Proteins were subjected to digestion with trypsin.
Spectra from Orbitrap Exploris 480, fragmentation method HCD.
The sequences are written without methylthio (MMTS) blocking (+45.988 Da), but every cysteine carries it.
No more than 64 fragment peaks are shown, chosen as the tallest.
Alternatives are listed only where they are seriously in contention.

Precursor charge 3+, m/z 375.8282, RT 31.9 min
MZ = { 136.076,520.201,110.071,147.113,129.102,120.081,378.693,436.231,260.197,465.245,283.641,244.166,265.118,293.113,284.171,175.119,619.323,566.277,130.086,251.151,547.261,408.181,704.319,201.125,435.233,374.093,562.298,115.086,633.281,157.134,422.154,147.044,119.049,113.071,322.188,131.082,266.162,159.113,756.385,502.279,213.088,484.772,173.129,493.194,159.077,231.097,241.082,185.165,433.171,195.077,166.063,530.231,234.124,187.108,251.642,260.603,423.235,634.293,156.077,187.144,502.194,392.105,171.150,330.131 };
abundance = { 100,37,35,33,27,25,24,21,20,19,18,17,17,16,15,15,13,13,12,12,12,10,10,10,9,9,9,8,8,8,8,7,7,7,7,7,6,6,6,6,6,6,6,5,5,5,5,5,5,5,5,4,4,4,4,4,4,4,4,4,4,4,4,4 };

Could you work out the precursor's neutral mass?
1124.463 Da [(m/z − 1.00728) × 3].

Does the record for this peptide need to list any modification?
No modifications to list.

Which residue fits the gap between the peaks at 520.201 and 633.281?
Gap: 113.080 | Match: leucine or isoleucine (L/I) | Residue mass: 113.084

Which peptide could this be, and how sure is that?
{"YEEAISCHK": "99%"}

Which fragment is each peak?
  147.113 y1
  284.171 y2
  433.171 y3
  520.201 y4
  260.603 y4++
  633.281 y5
  704.319 y6
  293.113 b2
  422.154 b3
  493.194 b4
  129.102 y1-H2O
  130.086 y1-NH3
  266.162 y2-H2O
  502.194 y4-H2O
  408.181 y7-H2O++
  265.118 a2
  173.129 IS-CO internal
  201.125 IS internal
  330.131 EEA internal
  374.093 SCH internal
  110.071 imm. H
  136.076 imm. Y

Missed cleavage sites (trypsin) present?
Count: 0.

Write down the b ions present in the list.
b2, b3 and b4.

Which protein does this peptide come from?
Nuclear receptor-binding factor 2 (Nrbf2, Q9QYK3), residues 27 to 35; it is shared, with other genes numbering 1.

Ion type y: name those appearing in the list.
y1, y2, y3, y4, y5 and y6.